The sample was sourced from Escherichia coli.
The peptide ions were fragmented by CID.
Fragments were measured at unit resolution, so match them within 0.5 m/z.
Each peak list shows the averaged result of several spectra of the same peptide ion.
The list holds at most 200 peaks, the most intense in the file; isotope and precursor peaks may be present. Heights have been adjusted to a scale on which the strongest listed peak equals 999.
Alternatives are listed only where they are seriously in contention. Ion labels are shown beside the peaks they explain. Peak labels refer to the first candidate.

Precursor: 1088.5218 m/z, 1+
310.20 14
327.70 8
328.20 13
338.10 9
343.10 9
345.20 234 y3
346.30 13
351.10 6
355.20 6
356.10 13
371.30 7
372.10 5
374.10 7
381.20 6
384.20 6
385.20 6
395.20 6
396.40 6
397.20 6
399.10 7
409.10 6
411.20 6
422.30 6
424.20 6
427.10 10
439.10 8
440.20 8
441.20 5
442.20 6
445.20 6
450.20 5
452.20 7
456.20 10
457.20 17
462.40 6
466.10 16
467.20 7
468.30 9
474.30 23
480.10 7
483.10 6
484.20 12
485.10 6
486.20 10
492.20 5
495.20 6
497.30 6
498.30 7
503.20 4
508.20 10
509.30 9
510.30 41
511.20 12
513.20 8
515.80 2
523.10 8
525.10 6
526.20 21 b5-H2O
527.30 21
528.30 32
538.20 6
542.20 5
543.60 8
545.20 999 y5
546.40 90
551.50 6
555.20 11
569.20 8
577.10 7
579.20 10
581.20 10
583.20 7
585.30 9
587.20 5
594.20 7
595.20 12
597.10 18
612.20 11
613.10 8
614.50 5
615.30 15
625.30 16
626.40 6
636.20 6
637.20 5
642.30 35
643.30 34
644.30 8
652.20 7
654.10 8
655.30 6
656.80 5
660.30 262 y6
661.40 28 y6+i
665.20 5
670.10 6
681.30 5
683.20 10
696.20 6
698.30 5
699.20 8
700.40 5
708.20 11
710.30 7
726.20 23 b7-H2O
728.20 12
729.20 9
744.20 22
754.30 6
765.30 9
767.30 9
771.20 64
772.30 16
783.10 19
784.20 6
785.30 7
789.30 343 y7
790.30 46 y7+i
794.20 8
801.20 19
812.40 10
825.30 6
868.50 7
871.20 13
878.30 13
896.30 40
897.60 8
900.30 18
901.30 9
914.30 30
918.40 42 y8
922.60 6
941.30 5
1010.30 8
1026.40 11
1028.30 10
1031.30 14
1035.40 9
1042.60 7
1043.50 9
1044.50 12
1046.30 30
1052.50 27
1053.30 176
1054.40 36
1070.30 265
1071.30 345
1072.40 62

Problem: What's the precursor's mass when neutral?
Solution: 1087.515 Da. Working: subtract the proton mass 1.00728 from the m/z, then multiply by 1.

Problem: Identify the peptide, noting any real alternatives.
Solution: GLEEDAEGLR
Conf.: firm, 99%

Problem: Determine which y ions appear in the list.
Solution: y3, y5, y6, y7 and y8.

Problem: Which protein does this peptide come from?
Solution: Aspartate aminotransferase (aspC, P00509), residues 220 to 229.

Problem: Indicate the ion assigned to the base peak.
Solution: m/z 545.20 = y5; the last 5 residues (AEGLR), charge 1+.

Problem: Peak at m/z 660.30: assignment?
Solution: The ion at m/z 660.30 is y6, corresponding to the last 6 residues (DAEGLR), charge 1+.